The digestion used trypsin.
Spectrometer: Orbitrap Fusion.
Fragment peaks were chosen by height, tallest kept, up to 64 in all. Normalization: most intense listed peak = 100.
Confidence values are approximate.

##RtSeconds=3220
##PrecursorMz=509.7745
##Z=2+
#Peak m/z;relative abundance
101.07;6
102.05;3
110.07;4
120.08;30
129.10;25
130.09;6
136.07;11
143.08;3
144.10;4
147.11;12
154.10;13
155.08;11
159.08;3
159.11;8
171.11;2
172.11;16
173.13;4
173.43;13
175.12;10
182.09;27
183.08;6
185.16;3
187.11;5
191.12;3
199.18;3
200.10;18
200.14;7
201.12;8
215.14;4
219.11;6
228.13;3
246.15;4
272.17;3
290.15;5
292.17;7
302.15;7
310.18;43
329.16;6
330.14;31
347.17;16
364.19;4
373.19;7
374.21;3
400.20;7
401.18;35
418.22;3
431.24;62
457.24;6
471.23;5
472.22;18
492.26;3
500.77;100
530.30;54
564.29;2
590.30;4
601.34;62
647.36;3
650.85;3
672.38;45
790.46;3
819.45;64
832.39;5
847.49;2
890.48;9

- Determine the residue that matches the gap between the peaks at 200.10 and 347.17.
  The gap is 147.07, which matches phenylalanine (F), residue mass 147.07.

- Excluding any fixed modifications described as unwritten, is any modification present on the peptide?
  No modification to report.

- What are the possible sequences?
  QAFAAVGQAR
Confidence in the match: very high, 99%
Next best: none found

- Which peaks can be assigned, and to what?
  y1	175.12
y2	246.15
y3	374.21
y4	431.24
y5	530.30
y6	601.34
y7	672.38
y8	819.45
y9	890.48
b2	200.10
b3	347.17
b2-H2O	182.09
b2-NH3	183.08
b3-H2O	329.16
b3-NH3	330.14
b4-H2O	400.20
b4-NH3	401.18
b5-H2O	471.23
b5-NH3	472.22
a1	101.07
a2	172.11
p-H2O²⁺	500.77
internal-AA	143.08
internal-AV	171.11
internal-AF-CO	191.12
internal-AF	219.11
internal-AVG	228.13
internal-AFA	290.15
F immonium	120.08

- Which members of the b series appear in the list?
  b2 and b3.